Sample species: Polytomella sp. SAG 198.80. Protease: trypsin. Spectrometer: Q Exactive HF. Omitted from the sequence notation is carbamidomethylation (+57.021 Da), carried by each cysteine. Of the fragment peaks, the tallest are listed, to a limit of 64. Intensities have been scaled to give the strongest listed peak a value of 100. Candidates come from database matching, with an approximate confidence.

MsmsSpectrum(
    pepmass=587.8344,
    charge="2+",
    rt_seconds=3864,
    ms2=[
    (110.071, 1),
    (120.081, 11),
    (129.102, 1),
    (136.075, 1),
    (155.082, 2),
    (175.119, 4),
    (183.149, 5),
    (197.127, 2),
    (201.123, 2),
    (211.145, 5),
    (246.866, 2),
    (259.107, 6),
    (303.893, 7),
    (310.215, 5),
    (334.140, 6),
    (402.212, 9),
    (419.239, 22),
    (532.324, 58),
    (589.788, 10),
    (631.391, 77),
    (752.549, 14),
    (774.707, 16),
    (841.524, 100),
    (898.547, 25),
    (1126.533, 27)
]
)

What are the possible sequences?
(+42.01)-SFGPLVLPFR (prob. 0.99)

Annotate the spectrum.
120.081 imm F, 155.082 int. GP, 175.119 y1, 183.149 int. PL-CO, 211.145 int. PL, 259.107 b2-H2O, 334.140 b3, 402.212 y3-NH3, 419.239 y3, 532.324 y4, 631.391 y5, 841.524 y7, 898.547 y8

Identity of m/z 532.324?
The ion at m/z 532.324 is y4, corresponding to the last 4 residues (LPFR), charge 1+.

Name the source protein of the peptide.
Uncharacterized protein (PPAR00522_LOCUS8261, A0A7S0UTY0, Polytomella parva), residues 2 to 11.

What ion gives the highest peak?
What appears at m/z 841.524 is y7, namely the last 7 residues (PLVLPFR), charge 1+.

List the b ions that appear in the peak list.
b3.